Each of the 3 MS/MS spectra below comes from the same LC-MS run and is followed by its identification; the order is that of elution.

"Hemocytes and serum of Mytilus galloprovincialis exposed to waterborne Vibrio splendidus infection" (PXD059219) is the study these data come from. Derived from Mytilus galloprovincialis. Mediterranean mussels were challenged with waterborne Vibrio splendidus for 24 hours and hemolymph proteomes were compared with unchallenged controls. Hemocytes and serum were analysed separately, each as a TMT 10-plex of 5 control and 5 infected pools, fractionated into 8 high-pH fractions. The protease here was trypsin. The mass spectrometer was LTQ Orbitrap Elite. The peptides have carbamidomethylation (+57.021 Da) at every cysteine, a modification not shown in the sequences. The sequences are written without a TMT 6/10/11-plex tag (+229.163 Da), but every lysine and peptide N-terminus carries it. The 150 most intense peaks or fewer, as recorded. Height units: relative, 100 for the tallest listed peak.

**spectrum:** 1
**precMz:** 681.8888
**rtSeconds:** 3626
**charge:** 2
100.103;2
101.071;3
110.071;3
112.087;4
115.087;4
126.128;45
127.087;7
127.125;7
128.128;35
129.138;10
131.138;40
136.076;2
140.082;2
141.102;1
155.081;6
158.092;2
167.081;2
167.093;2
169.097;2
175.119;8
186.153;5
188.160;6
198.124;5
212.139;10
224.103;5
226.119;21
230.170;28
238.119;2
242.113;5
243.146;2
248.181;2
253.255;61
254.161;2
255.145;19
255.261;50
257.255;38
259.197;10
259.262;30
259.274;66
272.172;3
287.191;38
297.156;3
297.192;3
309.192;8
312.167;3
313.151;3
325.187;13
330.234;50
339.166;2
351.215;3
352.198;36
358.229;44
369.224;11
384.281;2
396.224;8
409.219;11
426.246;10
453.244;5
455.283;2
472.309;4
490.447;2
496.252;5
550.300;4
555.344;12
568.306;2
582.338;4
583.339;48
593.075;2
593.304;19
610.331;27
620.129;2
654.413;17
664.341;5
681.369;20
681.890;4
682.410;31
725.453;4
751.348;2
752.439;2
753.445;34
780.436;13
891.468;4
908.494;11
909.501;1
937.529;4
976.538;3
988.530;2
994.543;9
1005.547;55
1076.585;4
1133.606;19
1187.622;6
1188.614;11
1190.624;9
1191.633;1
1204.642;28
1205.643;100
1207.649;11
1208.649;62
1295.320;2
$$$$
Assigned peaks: y1 (175.119); y2 (272.172); y3 (369.224); y4 (426.246); y6 (610.331); y8 (780.436); y9 (908.494); y10 (1005.547); y11 (1076.585); b1 (287.191); b2 (358.229); b3 (455.283); b4 (583.339); b6 (753.445); b8 (937.529); b9 (994.543); y1-NH3 (158.092); y2-H2O (254.161); y2-NH3 (255.145); y3-H2O (351.215); y3-NH3 (352.198); y4-NH3 (409.219); y5-NH3 (496.252); y6-NH3 (593.304); y6-NH3++ (297.156); y7-NH3 (664.341); y9-NH3 (891.468); y10-NH3 (988.530); b9-H2O (976.538); a1 (259.197); a2 (330.234); a4 (555.344); a6 (725.453); prec++ (681.890); internal GP-CO (127.087); internal AP-CO (141.102); internal GP (155.081); internal AP (169.097); internal PQ-CO (198.124); internal PSG-H2O (224.103); internal PQ (226.119); internal PSG (242.113); internal APSG (313.151); internal PQV (325.187); internal PSGP (339.166); internal APQV (396.224); immonium Q (101.071); immonium R-NH3 (112.087); intact tag (230.170); tag reporter (126.128); tag reporter (127.125); tag reporter (128.128); tag reporter (129.138); tag reporter (131.138); y9 isotope (909.501)
Candidates:
- GAPQVAPSGPPR, confident, 99%
Precursor mass error: +0.9 ppm

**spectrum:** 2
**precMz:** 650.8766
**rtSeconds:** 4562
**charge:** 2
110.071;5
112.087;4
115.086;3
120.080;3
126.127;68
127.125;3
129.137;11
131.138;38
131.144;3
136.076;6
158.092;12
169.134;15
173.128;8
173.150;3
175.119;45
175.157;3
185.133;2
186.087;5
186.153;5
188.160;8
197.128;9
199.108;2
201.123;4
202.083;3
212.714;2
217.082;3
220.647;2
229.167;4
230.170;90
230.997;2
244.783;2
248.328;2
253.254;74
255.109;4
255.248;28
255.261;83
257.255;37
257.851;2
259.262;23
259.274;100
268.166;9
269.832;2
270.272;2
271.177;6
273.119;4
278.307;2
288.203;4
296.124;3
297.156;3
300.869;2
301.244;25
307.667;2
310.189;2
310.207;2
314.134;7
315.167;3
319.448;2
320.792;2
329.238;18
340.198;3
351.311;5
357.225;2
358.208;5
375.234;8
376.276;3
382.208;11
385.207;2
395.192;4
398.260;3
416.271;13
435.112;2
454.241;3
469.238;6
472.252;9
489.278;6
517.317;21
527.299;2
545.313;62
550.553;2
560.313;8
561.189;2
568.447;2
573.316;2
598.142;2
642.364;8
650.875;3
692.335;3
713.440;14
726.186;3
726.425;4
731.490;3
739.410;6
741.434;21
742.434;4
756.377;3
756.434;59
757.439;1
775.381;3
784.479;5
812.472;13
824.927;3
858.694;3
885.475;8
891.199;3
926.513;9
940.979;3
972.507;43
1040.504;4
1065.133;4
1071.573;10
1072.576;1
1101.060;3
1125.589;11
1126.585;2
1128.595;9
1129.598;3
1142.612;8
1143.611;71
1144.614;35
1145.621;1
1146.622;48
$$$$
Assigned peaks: y1 (175.119); y2 (288.203); y3 (375.234); y4 (489.278); y5 (560.313); y7 (756.434); y8 (885.475); y9 (972.507); b1 (329.238); b2 (416.271); b3 (545.313); b4 (642.364); b5 (741.434); b6 (812.472); b7 (926.513); y1-NH3 (158.092); y2-NH3 (271.177); y3-H2O (357.225); y3-NH3 (358.208); y4-NH3 (472.252); y7-NH3 (739.410); b2-H2O (398.260); b3-H2O (527.299); a1 (301.244); a3 (517.317); a5 (713.440); a6 (784.479); prec++ (650.875); internal ANS-H2O (255.109); internal PVA (268.166); internal ANS (273.119); internal SEP-H2O (296.124); internal NSL-H2O (297.156); internal SEP (314.134); internal NSL (315.167); internal PVAN (382.208); internal PVANS (469.238); immonium R-NH3 (112.087); intact tag (230.170); tag reporter (126.127); tag reporter (127.125); tag reporter (129.137); tag reporter (131.138); tag reporter (131.144); b5 isotope (742.434); y7 isotope (757.439)
Candidates:
- VSEPVANSLR, confident, 99%
Precursor mass error: +2.8 ppm

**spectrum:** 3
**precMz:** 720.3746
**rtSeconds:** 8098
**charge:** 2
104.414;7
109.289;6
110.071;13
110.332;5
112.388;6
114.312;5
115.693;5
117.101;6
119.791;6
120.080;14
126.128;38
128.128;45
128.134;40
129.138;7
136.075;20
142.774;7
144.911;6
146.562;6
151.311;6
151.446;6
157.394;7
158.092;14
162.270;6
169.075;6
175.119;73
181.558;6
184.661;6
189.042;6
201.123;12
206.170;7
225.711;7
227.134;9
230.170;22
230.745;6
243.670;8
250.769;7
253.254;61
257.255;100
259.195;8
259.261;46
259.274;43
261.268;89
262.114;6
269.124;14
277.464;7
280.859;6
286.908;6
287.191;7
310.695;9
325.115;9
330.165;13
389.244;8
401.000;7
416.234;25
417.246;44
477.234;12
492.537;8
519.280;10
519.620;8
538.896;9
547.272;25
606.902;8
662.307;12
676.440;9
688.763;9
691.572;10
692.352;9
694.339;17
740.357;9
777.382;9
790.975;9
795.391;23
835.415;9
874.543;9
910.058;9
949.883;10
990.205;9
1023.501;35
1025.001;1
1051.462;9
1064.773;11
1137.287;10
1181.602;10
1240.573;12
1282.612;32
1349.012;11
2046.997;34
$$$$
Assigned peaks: y1 (175.119); y3 (417.246); b1 (287.191); b2 (416.234); b3 (547.272); b4 (694.339); b5 (795.391); b7 (1023.501); y1-NH3 (158.092); b5-H2O (777.382); a1 (259.195); a3 (519.280); internal TLD (330.165); internal FTLD (477.234); immonium F (120.080); intact tag (230.170); tag reporter (126.128); tag reporter (128.128); tag reporter (128.134); tag reporter (129.138)
Candidates:
- GEMFTLDIER, confident, 99%
Precursor mass error: +1.2 ppm